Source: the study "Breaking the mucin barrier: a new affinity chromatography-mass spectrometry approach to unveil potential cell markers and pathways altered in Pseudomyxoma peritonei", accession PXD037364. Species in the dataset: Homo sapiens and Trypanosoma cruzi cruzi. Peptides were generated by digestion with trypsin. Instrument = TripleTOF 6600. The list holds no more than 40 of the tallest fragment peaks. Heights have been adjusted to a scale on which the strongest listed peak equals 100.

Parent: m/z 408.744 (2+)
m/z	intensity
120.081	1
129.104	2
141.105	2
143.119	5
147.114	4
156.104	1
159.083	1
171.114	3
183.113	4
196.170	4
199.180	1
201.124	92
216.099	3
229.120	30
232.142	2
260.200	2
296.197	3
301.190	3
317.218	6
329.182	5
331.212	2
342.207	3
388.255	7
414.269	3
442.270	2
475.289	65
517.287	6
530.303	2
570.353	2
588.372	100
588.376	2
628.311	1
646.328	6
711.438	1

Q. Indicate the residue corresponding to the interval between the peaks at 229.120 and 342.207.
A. Between the peaks lies a gap of 113.087, matching leucine or isoleucine (L/I), for which the residue mass is 113.084.

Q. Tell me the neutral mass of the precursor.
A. 815.473 Da, i.e. (m/z − 1.00728) × 2.

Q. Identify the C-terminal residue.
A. Lysine, i.e. K.

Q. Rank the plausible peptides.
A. DLISAGLK (near certain, 99%)

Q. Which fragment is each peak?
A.
- y1-H2O, 129.10
- int GL-CO, 143.12
- y1, 147.11
- int GL, 171.11
- a2, 201.12
- int SAG, 216.10
- b2, 229.12
- y2, 260.20
- y3, 317.22
- int ISAG, 329.18
- b3, 342.21
- y4, 388.26
- y5, 475.29
- y6-H2O, 570.35
- y6, 588.37

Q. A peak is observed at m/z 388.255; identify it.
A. The peak at m/z 388.255 belongs to y4, i.e. the last 4 residues (AGLK), charge 1+.